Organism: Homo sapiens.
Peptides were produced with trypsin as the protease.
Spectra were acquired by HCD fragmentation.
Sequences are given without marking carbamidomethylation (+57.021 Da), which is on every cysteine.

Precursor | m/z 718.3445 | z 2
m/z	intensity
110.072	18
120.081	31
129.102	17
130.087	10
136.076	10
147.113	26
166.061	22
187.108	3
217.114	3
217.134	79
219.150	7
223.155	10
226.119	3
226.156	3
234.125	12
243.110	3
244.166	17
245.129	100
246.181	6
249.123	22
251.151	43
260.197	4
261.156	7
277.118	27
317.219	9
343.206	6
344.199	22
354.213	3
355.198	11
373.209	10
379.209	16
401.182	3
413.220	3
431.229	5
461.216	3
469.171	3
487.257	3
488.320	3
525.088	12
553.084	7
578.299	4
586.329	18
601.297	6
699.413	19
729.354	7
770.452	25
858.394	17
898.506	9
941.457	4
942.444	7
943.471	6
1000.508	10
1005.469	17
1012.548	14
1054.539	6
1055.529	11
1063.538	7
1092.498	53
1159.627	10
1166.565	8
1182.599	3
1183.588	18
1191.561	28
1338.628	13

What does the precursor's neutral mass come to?
The expression (m/z − 1.00728) × 2 evaluates to 1434.674 Da.

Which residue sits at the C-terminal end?
K, lysine.

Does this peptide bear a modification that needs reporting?
The answer is no.

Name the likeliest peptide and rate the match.
  PFVSFEQNDQPK - near certain

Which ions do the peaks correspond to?
Imm-F at 120.081 | y1-H2O+ at 129.102 | y1-NH3+ at 130.087 | y1+ at 147.113 | internal VS at 187.108 | a2+ at 217.134 | internal QP at 226.119 | y2-H2O+ at 226.156 | internal QN at 243.110 | y2+ at 244.166 | b2+ at 245.129 | b3+ at 344.199 | y3-H2O+ at 354.213 | y3-NH3+ at 355.198 | b4-H2O+ at 413.220 | b4+ at 431.229 | y4+ at 487.257 | b5+ at 578.299 | y5+ at 601.297 | y6+ at 729.354 | y7+ at 858.394 | y8+ at 1005.469 | y9+ at 1092.498 | y10+ at 1191.561 | y11+ at 1338.628
Another precursor seems to contribute: FEFNQALGRPEK/2 at m/z 718.37, with b2+ at 277.118 | y3+ at 373.209 | y5+ at 586.329 | y6+ at 699.413 | y7+ at 770.452 | y8+ at 898.506 | b9+ at 1063.538 | y10+ at 1159.627